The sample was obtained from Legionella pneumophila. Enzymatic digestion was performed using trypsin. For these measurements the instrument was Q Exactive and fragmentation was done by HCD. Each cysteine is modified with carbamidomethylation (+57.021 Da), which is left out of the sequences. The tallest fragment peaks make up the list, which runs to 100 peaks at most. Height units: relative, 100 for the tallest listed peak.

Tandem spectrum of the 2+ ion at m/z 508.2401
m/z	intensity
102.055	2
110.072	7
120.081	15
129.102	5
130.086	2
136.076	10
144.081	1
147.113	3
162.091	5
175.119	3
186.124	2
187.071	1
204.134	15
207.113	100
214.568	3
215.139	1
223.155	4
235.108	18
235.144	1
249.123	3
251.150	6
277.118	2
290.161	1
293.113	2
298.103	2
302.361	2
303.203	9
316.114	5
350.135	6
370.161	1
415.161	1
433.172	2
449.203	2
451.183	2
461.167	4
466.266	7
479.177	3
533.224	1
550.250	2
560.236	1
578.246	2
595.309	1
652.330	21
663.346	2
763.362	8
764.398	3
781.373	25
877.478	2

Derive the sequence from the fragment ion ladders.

Precursor (2+) at m/z 508.2401: neutral mass 1014.466 Da.

Here is the y series, read from the C-terminus and starting from water plus a proton (19.018):
y1 147.113: +128.095 = K
y2 204.134: +57.021 = G
y3 303.203: +99.069 = V
y4 466.266: +163.063 = Y
y5 595.309: +129.043 = E
y6 652.330: +57.021 = G
y7 781.373: +129.043 = E
From the last y ion to the intact peptide (MH+): 234.10 = tentatively A + Y, or F + S, or H + P, order unknown

Sequence with mass gaps: <234.10>EGEYVGK.

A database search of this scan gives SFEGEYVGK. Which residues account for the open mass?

234.10 = SF (calculated 234.100)
Peptide mass: 1014.466 Da (calculated).

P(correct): 99%
Peak labels: 102.055 (imm E) | 120.081 (imm F) | 129.102 (y1-H2O) | 130.086 (y1-NH3) | 136.076 (imm Y) | 147.113 (y1) | 186.124 (y2-H2O) | 187.071 (internal EG) | 204.134 (y2) | 207.113 (a2) | 235.108 (b2) | 249.123 (internal FE-CO) | 277.118 (internal FE) | 293.113 (internal EY) | 298.103 (internal EGE-H2O) | 303.203 (y3) | 316.114 (internal EGE) | 350.135 (internal GEY) | 449.203 (internal GEYV) | 466.266 (y4) | 479.177 (internal EGEY) | 595.309 (y5) | 652.330 (y6) | 763.362 (y7-H2O) | 781.373 (y7)